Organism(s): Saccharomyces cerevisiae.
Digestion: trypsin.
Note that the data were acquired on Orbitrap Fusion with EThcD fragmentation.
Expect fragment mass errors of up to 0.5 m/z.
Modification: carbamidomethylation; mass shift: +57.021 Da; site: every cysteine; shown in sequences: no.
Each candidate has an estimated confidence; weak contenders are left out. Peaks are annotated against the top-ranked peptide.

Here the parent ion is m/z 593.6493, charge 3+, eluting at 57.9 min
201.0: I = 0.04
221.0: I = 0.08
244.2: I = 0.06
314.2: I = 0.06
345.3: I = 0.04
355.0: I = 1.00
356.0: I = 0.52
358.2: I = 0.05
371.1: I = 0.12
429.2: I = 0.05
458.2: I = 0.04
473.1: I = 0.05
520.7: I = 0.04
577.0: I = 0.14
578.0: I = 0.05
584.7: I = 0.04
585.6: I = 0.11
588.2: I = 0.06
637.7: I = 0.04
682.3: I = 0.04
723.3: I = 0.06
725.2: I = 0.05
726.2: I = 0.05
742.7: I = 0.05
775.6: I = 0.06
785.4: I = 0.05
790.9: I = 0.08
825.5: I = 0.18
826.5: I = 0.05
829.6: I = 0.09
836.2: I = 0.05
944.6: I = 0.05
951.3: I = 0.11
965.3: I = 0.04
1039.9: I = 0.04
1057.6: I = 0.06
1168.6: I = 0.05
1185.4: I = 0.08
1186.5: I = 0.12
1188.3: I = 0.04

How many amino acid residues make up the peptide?
Residues: 15.

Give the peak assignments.
z2 +LK (244.2) | z3 +N (358.2) | z4 +D (473.1) | z6 +SY (723.3) | z8 +DI (951.3) | c3 +LTL (345.3) | c4 +L (458.2) | c6 +HS (682.3) | c7 +F (829.6) | c9 +DI (1057.6) | z14++ or c14++ (825.5)

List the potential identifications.
LTLLHSFDISYDNLK
Confidence: confident, 99%

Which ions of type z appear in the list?
z2, z3, z4, z6 and z8.